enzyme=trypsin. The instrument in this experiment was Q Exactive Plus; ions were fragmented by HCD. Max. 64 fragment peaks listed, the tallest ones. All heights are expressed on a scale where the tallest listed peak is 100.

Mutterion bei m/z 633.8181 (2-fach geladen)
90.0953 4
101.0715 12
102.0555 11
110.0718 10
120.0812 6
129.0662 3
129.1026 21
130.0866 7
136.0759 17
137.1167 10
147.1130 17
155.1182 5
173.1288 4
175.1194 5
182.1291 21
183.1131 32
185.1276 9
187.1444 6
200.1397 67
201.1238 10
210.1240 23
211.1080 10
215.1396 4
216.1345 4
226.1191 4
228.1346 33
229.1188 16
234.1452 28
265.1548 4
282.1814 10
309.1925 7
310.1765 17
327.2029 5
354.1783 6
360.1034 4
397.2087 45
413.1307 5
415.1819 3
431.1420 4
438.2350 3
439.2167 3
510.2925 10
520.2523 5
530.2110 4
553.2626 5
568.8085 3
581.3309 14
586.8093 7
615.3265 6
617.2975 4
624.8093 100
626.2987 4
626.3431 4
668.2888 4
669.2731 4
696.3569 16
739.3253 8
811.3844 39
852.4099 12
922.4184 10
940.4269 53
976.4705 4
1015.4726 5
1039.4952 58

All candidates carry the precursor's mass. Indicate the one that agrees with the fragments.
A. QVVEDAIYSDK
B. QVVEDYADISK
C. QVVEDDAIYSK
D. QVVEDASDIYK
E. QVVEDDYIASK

Candidate C, QVVEDDAIYSK. b and y ions matched in the spectrum: 8 for A, 9 for B, 12 for C, 9 for D and 10 for E.

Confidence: 0.99
Assigned peaks:
- a1, 101.0715
- immonium E, 102.0555
- y1-H2O, 129.1026
- y1-NH3, 130.0866
- immonium Y, 136.0759
- y1, 147.1130
- internal AI, 185.1276
- a2, 200.1397
- internal VE-CO, 201.1238
- b2-H2O, 210.1240
- b2-NH3, 211.1080
- y2-H2O, 216.1345
- b2, 228.1346
- internal VE, 229.1188
- y2, 234.1452
- b3-H2O, 309.1925
- b3-NH3, 310.1765
- b3, 327.2029
- internal EDD, 360.1034
- y3, 397.2087
- internal DDAI, 415.1819
- internal EDDA, 431.1420
- b4-H2O, 438.2350
- b4-NH3, 439.2167
- y4, 510.2925
- y9++, 520.2523
- b5-H2O, 553.2626
- y5, 581.3309
- precursor-H2O++, 624.8093
- b6-H2O, 668.2888
- b6-NH3, 669.2731
- y6, 696.3569
- b7-H2O, 739.3253
- y7, 811.3844
- b8-H2O, 852.4099
- y8-H2O, 922.4184
- y8, 940.4269
- b9-H2O, 1015.4726
- y9, 1039.4952